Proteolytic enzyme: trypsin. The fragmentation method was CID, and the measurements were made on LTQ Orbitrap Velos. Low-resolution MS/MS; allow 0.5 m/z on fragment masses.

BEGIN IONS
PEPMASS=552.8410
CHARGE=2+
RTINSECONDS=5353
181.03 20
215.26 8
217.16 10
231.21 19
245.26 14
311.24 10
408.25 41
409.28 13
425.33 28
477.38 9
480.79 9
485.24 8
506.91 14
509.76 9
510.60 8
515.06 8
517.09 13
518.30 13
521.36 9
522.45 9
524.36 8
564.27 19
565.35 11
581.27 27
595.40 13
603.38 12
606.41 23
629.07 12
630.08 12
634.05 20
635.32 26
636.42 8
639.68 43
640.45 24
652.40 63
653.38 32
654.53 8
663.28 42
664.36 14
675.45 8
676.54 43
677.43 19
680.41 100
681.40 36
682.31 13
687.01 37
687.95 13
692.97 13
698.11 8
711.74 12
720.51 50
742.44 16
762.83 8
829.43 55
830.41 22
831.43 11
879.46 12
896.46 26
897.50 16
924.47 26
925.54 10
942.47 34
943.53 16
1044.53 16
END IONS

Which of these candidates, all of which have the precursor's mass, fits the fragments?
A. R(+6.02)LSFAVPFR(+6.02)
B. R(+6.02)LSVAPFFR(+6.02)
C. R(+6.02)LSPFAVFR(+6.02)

A fits best. Matched b and y ion counts: 11 for A, 7 for B and 5 for C.

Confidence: 0.99
Peak annotations: y1 (181.03); y3 (425.33); y4 (524.36); y5 (595.40); y6 (742.44); y7 (829.43); y8 (942.47); b5 (581.27); b6 (680.41); b8 (924.47); b5-NH3 (564.27); a8 (896.46); b6 iso1 (681.40); y7 iso1 (830.41); b8 iso1 (925.54); y8 iso1 (943.53)